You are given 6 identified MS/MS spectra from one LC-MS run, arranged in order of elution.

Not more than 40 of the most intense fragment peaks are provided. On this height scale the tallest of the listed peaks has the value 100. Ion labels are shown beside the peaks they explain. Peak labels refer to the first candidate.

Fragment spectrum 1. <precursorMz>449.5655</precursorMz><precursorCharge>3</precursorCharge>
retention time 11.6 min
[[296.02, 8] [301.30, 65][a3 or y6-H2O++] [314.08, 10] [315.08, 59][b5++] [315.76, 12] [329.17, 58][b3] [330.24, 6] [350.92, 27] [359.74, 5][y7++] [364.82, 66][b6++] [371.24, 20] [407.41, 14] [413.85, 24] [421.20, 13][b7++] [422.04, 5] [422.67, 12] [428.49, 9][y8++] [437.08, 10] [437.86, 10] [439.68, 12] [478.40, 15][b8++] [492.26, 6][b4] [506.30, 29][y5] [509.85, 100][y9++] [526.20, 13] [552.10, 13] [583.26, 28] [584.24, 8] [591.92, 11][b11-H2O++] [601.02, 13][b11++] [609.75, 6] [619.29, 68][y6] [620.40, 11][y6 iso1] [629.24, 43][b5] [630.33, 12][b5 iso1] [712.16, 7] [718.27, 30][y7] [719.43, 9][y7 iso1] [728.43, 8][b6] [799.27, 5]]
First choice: GRDYHVINSTGK
ID confidence: 99%
Competing matches: nothing close
Chemical formula: C57H91N19O19; Error: +0.6 ppm

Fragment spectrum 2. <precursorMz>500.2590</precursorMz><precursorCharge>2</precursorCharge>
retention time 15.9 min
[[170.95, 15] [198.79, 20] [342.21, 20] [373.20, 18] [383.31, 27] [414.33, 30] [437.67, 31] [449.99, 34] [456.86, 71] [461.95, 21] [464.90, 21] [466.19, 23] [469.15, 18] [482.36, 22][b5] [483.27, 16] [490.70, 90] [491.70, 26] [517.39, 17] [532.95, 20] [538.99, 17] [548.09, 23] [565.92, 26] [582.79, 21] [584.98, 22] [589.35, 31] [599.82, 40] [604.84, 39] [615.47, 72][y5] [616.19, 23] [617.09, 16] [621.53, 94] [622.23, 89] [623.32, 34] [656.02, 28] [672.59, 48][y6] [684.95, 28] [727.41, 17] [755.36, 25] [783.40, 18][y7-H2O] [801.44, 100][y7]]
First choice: VVEGPDDIR
ID confidence: 98%
Competing matches: nothing close
Chemical formula: C42H70N12O16; Error: +0.2 ppm

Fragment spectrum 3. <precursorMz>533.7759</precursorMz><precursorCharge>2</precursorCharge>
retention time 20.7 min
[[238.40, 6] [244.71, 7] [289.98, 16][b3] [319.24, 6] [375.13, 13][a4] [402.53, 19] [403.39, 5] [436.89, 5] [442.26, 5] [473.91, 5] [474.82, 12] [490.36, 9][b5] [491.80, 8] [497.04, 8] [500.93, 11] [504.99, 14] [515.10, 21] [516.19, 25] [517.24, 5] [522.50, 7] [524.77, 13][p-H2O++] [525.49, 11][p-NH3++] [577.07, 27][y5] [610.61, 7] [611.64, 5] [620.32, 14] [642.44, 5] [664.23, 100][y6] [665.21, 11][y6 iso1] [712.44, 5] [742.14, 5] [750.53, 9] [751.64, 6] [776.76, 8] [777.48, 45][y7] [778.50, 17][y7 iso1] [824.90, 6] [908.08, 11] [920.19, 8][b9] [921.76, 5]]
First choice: TGMISTSEIK
ID confidence: 99%
Competing matches: nothing close
Chemical formula: C44H79N11O17S; Error: -0.3 ppm

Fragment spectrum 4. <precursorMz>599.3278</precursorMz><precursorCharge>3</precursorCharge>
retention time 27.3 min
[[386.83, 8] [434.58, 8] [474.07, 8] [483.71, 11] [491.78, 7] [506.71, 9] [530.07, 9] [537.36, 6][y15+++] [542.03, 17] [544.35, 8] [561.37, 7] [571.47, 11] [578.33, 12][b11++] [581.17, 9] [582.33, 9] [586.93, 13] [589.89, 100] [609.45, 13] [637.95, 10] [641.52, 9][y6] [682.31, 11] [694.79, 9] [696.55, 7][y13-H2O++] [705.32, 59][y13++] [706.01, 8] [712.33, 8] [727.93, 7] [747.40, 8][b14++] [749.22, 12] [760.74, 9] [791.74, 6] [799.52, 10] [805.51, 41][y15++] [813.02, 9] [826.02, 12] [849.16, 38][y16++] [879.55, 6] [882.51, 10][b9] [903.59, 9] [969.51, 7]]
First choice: VSAEPGKVNWSLQPGVK
ID confidence: 90%
Competing matches: nothing close
Chemical formula: C81H130N22O24; Error: -0.7 ppm

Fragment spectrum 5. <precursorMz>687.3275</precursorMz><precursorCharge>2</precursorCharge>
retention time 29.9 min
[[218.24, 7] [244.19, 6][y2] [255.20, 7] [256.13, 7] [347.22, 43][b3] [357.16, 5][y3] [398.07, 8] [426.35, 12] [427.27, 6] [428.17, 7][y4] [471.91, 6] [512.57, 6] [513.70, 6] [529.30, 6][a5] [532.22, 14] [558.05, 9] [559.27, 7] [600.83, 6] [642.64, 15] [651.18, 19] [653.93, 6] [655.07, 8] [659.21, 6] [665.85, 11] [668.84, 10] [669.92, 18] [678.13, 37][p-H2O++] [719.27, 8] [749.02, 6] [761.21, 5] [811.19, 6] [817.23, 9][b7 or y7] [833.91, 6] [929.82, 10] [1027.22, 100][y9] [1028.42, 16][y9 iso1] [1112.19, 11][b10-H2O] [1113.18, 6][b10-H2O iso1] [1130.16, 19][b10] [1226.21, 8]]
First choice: C(cam)GEPLEMEALPK
ID confidence: 99%
Competing matches: nothing close
Chemical formula: C58H96N14O20S2; Error: +2.7 ppm

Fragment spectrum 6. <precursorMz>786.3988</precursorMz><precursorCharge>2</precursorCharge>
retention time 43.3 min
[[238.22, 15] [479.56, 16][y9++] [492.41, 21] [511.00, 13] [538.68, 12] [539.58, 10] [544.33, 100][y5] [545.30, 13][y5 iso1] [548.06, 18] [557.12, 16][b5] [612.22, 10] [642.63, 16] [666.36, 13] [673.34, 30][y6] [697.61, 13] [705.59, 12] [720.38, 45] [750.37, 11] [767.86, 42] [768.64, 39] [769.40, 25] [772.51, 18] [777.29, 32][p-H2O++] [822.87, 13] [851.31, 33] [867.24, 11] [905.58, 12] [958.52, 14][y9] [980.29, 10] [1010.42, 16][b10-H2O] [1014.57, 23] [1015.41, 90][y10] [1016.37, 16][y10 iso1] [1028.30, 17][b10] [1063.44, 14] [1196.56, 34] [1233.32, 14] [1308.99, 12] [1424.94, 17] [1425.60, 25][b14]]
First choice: IGSLWGGDLEPGGWK
ID confidence: 90%
Competing matches: nothing close
Chemical formula: C73H106N18O21; Error: +3.2 ppm

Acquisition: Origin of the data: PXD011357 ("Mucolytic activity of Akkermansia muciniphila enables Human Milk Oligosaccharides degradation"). The sample under study is from Akkermansia muciniphila ATCC BAA-835. Cell pellets lysed in SDS/DTT buffer by sonication; 40 µg protein run on a Bis-Tris gel, each lane cut into 3 slices, in-gel trypsin digestion; nLC-MS/MS on LTQ-Orbitrap XL, MaxQuant label-free quantification. The sample: strain: Muc T (ATCC BAA-835); material: cells; genotype: wild type; medium: basal medium with 0.5% purified mucin; time: 15 h. Protease for the digest: trypsin. Tandem mass spectra were obtained by CID. Fragments were measured at unit resolution, so match them within 0.5 m/z.